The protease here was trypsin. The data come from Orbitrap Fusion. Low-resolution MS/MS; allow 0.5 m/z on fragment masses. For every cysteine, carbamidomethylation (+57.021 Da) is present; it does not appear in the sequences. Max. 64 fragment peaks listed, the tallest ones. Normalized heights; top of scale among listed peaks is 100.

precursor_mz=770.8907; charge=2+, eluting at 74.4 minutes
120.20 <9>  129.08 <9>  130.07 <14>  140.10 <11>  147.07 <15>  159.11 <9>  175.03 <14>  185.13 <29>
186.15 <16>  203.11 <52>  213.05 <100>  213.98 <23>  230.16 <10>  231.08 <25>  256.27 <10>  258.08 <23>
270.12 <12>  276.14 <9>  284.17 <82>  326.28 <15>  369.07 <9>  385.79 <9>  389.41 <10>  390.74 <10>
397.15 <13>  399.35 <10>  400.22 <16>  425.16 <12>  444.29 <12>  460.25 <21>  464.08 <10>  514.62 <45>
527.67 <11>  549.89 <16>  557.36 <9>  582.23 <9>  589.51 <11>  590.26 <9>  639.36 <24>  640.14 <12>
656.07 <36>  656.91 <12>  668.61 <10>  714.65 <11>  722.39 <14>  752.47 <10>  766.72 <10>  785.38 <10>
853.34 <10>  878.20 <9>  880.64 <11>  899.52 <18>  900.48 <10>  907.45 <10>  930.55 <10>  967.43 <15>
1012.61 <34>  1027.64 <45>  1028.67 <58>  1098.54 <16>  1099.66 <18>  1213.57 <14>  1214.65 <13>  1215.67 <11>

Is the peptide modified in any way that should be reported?
None.

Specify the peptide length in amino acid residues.
Residue count: 14.

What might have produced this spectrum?
TEPDAPEVIEAIEK
Estimated confidence: very strong, 99%
Next best: nothing close

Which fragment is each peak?
129.08 (y1-H2O), 130.07 (y1-NH3), 147.07 (y1), 203.11 (a2), 213.05 (b2-H2O), 231.08 (b2), 258.08 (y2-H2O), 276.14 (y2), 425.16 (b4-H2O), 460.25 (y4), 514.62 (y9^2), 549.89 (y10^2), 656.07 (y12^2), 930.55 (y8), 1027.64 (y9), 1098.54 (y10), 1213.57 (y11), 1214.65 (y11 iso1)